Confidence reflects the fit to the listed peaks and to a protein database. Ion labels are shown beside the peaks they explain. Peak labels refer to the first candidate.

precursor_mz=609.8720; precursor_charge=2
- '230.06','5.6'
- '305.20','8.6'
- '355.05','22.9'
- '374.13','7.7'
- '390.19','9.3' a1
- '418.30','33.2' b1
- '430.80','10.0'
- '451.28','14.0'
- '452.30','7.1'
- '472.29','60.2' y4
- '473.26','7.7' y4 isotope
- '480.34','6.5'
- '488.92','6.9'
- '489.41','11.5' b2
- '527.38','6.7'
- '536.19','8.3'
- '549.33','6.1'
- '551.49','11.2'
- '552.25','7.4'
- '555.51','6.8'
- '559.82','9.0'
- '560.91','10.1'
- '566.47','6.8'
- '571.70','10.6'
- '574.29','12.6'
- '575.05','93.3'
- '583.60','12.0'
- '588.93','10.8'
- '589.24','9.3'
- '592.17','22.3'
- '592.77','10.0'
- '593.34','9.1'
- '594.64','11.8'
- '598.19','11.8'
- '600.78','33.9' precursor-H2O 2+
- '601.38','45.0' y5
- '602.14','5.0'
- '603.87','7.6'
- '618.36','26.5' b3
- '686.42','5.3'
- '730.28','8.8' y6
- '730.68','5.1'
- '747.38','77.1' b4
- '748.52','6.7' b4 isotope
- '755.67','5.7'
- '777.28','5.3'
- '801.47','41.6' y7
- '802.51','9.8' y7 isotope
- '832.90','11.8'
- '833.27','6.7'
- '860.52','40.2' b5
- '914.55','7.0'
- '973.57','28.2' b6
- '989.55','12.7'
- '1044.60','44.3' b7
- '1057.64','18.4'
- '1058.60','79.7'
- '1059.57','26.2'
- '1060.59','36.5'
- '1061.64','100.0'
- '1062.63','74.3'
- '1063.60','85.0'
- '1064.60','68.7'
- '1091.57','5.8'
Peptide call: (+304.21)-LAEELLAR, firm
Mods: a TMTpro tag on the N-terminus
Chemical formula: C48[13C]7H96N12[15N]2O16
Error: -0.8 ppm
Intensity explained: 34%
Cleavages seen: 7 of 7
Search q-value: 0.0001
Measured neutral mass: 1217.729 Da
Stretches of unproven order: none

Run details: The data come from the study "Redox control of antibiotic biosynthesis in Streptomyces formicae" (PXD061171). The sample derives from Streptomyces formicae. The sample: material: whole-cell biomass; medium: SFM agar; time: 5 days growth. The protein sample was treated with trypsin for digestion. Fragment spectra were generated by CID and measured on Orbitrap Eclipse. MS2 resolution: low (0.5 m/z tolerance).